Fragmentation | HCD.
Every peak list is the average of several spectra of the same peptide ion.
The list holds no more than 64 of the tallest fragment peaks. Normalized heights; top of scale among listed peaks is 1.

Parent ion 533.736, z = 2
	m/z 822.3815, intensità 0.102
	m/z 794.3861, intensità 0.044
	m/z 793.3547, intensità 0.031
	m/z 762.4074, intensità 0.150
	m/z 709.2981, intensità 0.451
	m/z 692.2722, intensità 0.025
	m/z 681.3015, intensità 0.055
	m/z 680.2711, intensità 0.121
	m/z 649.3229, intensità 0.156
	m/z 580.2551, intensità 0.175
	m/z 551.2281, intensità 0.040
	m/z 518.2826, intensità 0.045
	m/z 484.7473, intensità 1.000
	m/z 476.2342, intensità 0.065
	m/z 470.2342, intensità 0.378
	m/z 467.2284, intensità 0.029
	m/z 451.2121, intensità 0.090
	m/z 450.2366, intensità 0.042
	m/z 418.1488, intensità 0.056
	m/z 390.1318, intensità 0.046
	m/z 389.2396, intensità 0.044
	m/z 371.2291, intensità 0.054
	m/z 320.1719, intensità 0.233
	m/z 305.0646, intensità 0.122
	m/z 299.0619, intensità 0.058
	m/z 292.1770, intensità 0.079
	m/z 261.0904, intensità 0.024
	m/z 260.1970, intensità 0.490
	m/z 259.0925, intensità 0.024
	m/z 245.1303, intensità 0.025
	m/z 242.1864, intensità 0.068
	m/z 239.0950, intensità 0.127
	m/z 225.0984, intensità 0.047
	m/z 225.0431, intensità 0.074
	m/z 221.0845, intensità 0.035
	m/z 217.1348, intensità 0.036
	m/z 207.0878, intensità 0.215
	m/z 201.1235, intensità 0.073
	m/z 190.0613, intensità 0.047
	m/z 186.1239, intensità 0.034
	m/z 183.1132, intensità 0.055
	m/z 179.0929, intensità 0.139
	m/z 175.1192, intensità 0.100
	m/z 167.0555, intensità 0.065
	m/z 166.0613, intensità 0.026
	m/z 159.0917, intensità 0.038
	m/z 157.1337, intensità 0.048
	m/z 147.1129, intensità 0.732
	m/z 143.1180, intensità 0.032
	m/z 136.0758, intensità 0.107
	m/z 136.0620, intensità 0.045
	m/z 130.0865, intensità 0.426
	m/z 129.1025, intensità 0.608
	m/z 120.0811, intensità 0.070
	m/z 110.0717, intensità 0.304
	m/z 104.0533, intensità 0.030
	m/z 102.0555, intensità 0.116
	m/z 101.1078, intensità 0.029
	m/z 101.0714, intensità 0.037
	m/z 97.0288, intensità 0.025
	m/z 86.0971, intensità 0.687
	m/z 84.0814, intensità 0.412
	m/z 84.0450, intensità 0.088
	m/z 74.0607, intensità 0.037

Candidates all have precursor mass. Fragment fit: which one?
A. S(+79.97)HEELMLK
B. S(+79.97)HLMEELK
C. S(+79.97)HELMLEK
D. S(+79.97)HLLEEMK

B
Count of matched b and y ions: 5 for A, 9 for B, 5 for C and 6 for D.

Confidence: 99%
Fragment ions:
mz,ion
147.11,y1
260.20,y2
389.24,y3
518.28,y4
649.32,y5
762.41,y6
450.24,y7²⁺
305.06,b2
418.15,b3
129.10,y1-H2O
130.09,y1-NH3
242.19,y2-H2O
371.23,y3-H2O
207.09,b2-H3PO4
320.17,b3-H3PO4
451.21,b4-H3PO4
580.26,b5-H3PO4
709.30,b6-H3PO4
822.38,b7-H3PO4
484.75,p-H3PO4²⁺
217.13,int(LM-CO)
245.13,int(LM)
259.09,int(EE)
261.09,int(ME)
390.13,int(MEE)
84.05,imm E-H2O
84.08,imm K-NH3
86.10,imm L/I
101.11,imm K
102.06,imm E
104.05,imm M
110.07,imm H